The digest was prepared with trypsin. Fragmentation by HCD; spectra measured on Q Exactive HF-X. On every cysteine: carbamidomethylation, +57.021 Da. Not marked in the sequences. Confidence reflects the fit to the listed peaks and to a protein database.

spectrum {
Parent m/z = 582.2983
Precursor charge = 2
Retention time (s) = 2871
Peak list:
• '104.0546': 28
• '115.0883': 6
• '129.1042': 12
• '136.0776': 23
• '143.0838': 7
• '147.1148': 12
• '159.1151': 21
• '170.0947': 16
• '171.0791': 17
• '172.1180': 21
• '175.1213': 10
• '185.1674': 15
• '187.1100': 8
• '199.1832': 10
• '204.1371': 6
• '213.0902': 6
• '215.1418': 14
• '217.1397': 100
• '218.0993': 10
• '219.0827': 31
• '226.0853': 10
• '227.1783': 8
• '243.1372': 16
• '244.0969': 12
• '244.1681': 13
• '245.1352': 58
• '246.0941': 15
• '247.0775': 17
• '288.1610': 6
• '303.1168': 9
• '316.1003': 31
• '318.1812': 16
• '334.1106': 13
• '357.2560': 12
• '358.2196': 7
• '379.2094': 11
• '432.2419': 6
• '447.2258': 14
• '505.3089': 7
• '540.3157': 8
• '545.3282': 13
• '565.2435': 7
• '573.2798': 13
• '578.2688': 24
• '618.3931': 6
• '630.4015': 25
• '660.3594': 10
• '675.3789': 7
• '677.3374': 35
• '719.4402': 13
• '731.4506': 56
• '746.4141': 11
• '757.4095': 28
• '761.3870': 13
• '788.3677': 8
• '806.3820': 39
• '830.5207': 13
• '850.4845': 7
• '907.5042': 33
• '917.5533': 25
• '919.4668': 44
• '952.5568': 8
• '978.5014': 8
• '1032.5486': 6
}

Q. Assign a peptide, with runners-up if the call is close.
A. MLIEVMENGK [0.90]

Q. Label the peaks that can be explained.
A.
104.0546,immonium M
129.1042,y1-18
147.1148,y1
187.1100,y2-17
204.1371,y2
217.1397,a2
245.1352,b2
318.1812,y3
358.2196,b3
447.2258,y4
578.2688,y5
677.3374,y6
788.3677,y7-18
806.3820,y7
919.4668,y8
1032.5486,y9
Probable second peptide in the scan: QDYPDLWAR, charge 2, m/z 582.28; its peaks: y1 175.1213, b2 244.0969, y3 432.2419, y4 545.3282, y5 660.3594, y6 757.4095